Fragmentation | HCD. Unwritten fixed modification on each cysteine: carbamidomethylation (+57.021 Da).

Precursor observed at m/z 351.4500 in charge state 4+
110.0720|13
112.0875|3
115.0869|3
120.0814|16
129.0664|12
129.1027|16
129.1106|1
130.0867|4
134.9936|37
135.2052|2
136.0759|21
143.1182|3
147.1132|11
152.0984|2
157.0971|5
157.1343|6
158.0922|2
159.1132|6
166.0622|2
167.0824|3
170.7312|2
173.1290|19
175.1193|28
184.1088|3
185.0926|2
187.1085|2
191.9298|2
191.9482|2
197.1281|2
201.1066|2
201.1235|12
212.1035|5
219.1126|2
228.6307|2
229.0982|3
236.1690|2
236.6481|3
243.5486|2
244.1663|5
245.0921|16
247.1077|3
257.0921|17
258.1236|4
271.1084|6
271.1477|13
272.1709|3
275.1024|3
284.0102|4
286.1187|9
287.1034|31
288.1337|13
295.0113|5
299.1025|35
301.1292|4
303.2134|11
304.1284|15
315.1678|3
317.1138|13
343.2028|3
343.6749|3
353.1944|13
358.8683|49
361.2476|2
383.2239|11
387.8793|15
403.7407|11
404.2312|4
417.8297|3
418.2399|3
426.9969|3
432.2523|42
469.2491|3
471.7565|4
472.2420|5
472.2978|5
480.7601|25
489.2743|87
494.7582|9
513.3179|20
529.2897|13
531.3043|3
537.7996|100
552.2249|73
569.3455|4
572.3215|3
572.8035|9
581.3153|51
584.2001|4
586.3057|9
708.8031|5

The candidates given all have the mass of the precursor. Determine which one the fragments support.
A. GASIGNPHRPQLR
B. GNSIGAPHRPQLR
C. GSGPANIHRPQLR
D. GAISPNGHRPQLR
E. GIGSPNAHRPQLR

D fits best.

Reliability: 90%
Assignments:
110.0720,imm H
112.0875,imm R-NH3
129.0664,b2
157.0971,int(SP-CO)
158.0922,y1-NH3
167.0824,int(SP-H2O)
173.1290,int(IS-CO)
175.1193,y1
184.1088,int(PN-CO)
185.0926,int(SP)
201.1235,int(IS)
212.1035,int(PN)
358.8683,y9+++
387.8793,y10+++
403.7407,y6++
432.2523,y7++
480.7601,y8-NH3++
489.2743,y8++
513.3179,y4
529.2897,y9-NH3++
537.7996,y9++
572.8035,y10-NH3++
581.3153,y10++